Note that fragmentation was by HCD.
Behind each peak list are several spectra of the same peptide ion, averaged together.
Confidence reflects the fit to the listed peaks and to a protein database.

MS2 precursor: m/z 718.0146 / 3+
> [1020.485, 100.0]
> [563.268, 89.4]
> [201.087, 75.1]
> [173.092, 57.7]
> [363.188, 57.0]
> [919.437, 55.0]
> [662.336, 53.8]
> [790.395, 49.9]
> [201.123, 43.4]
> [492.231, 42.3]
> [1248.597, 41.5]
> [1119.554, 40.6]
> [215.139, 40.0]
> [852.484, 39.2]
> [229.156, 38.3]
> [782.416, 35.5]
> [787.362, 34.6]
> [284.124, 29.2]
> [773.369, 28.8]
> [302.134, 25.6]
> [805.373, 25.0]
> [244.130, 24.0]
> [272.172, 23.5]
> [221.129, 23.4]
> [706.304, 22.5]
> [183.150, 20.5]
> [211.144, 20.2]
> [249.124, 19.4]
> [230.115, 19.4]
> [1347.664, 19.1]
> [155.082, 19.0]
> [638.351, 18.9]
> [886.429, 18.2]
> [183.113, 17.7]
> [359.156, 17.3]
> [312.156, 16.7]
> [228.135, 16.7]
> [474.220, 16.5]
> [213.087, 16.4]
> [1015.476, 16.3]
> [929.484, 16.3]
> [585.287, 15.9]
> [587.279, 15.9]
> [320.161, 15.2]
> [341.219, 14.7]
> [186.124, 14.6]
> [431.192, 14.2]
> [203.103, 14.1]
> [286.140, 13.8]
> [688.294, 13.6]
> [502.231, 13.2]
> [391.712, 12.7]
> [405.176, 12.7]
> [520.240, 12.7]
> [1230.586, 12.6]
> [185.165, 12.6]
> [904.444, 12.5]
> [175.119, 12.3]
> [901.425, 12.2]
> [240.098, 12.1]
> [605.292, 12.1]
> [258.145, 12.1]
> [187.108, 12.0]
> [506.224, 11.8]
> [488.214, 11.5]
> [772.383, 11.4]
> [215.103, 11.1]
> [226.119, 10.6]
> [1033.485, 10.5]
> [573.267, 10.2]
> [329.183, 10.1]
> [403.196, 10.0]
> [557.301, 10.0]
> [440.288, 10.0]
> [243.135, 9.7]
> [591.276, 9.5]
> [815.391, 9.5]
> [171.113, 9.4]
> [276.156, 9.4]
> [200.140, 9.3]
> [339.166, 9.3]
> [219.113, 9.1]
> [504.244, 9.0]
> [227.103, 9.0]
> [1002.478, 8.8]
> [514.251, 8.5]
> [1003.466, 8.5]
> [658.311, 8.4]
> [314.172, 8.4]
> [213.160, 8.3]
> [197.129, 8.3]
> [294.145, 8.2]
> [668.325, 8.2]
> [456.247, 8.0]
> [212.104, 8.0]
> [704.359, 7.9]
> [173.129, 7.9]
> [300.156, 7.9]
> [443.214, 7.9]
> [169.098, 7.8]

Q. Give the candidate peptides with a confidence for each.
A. AETFAADVVEVTEQVAESEK, probability 99%

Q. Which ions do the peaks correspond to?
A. {"171.11": "VA internal", "173.09": "a_2", "173.13": "VT-CO internal", "183.11": "VT-H2O internal", "187.11": "DV-CO internal", "200.14": "QV-CO internal", "201.09": "b_2", "201.12": "VT internal", "215.10": "DV internal", "219.11": "FA internal", "221.13": "TF-CO internal", "228.14": "QV internal", "249.12": "TF internal", "258.15": "y_2-H2O", "276.16": "y_2", "284.12": "b_3-H2O", "286.14": "ADV internal", "300.16": "VAE internal", "302.13": "b_3", "314.17": "DVV internal", "320.16": "TFA internal", "359.16": "TEQ internal", "363.19": "y_3", "405.18": "FAAD internal", "431.19": "b_4-H2O", "443.21": "DVVE internal", "474.22": "y_4-H2O", "492.23": "y_4", "502.23": "b_5-H2O", "520.24": "b_5", "563.27": "y_5", "573.27": "b_6-H2O", "591.28": "b_6", "662.34": "y_6", "688.29": "b_7-H2O", "706.30": "b_7", "772.38": "y_7-H2O", "773.37": "y_7-NH3", "787.36": "b_8-H2O", "790.40": "y_7", "805.37": "b_8", "886.43": "b_9-H2O", "901.43": "y_8-H2O", "904.44": "b_9", "919.44": "y_8", "1002.48": "y_9-H2O", "1003.47": "y_9-NH3", "1015.48": "b_10-H2O", "1020.49": "y_9", "1033.49": "b_10", "1119.55": "y_10", "1230.59": "y_11-H2O", "1248.60": "y_11", "1347.66": "y_12"}

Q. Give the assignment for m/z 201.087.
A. The peak at m/z 201.087 comes from b_2, that is, the first 2 residues (AE), charge 1+.

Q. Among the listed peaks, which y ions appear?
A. y2, y3, y4, y5, y6, y7, y8, y9, y10, y11 and y12.